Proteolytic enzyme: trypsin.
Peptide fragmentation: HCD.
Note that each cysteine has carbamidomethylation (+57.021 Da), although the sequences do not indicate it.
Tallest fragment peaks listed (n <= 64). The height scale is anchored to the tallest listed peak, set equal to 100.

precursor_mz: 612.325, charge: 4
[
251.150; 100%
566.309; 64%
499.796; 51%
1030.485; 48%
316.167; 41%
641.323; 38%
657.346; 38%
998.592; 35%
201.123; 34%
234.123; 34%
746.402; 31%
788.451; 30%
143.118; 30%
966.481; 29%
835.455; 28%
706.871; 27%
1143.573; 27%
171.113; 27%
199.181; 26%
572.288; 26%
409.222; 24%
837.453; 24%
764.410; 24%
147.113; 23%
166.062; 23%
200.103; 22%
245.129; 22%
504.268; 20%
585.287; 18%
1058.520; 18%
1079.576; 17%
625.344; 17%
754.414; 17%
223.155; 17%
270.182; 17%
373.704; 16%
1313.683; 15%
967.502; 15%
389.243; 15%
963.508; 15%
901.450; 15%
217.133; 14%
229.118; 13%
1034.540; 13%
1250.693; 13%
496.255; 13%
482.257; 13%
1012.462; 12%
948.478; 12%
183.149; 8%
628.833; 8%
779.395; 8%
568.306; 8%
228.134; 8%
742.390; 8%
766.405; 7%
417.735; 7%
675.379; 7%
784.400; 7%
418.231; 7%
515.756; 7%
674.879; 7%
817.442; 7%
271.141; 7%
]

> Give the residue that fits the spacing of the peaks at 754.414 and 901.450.
Delta = 147.036; match: methionine (M) with oxidation (residue mass 147.035).

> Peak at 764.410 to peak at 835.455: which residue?
A residue mass of 71.037, that of alanine (A), matches the observed gap of 71.045.

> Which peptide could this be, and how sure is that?
LHPFAPTAQAVGLIEM(+15.99)IHDLEK (99%)

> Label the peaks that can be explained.
251.150 -> b2, 566.309 -> b5, 1030.485 -> y8, 316.167 -> internal PFA, 641.323 -> y5, 657.346 -> y11++, 201.123 -> internal DL-CO, 746.402 -> b7-H2O, 143.118 -> internal AV-CO, 835.455 -> b8, 706.871 -> y12++, 1143.573 -> y9, 171.113 -> internal AV, 572.288 -> y9++, 409.222 -> b8-H2O++, 837.453 -> y7-CH4SO, 764.410 -> b7, 147.113 -> y1, 200.103 -> internal AQ, 245.129 -> internal PF, 504.268 -> y4, 1079.576 -> y9-CH4SO, 625.344 -> y11-CH4SO++, 754.414 -> y6, 223.155 -> a2, 270.182 -> internal VGL, 373.704 -> b7-H2O++, 1313.683 -> y11, 967.502 -> y18-H2O++, 389.243 -> y3, 963.508 -> b9, 901.450 -> y7, 217.133 -> internal PF-CO, 229.118 -> internal DL, 1034.540 -> b10, 482.257 -> b9++, 1012.462 -> y8-H2O, 628.833 -> y10++, 228.134 -> internal AVG, 742.390 -> y13++, 675.379 -> y12-CH4SO++ 13C, 418.231 -> b8++, 515.756 -> y8++, 674.879 -> y12-CH4SO++, 817.442 -> b8-H2O, 271.141 -> internal AQA

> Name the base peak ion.
What appears at m/z 251.150 is b2, namely the first 2 residues (LH), charge 1+.

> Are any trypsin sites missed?
Zero missed sites.

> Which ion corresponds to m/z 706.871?
m/z: 706.871 | Ion: y12++ | Description: the last 12 residues (VGLIEMIHDLEK), charge 2+